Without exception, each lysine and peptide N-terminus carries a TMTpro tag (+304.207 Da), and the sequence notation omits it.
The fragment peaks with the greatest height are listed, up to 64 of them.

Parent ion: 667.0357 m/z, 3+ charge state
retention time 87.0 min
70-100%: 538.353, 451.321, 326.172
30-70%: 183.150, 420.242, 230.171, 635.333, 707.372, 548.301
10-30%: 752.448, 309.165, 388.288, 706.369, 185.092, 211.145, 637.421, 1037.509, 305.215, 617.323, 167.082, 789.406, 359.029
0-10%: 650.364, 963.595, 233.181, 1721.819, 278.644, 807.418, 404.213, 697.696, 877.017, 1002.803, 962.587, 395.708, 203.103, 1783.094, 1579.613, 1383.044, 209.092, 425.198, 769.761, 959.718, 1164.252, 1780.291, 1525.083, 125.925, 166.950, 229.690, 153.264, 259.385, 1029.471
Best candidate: DQSATTEPLDVSK [almost certain]
PTMs: only the fixed ones; Elemental formula: C73[13C]14H145N17[15N]4O31; Calculated monoisotopic mass: 1998.0766 Da; Precursor error: +4.3 ppm; Protein: non-specific serine/threonine protein kinase (Ttbk2, A0A8I6AER0); Species: Rattus norvegicus; Order not shown by the fragments: T6-E7, P8-L9
Labelled peaks:
- 451.321: y1
- 538.353: y2
- 637.421: y3
- 752.448: y4
- 962.587: y6
- 420.242: b1
- 548.301: b2
- 635.333: b3
- 706.369: b4
- 807.418: b5
- 1037.509: b7
- 617.323: b3-H2O
- 789.406: b5-H2O
- 183.150: internal PL-CO
- 185.092: internal TT-H2O
- 203.103: internal TT
- 211.145: internal PL
- 326.172: internal PLD
- 305.215: whole tag
- 963.595: y6 13C

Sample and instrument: Species sampled: Rattus norvegicus. Sample conditions: material: whole brain. The digestion used trypsin. Recorded with HCD fragmentation (instrument: Orbitrap Fusion).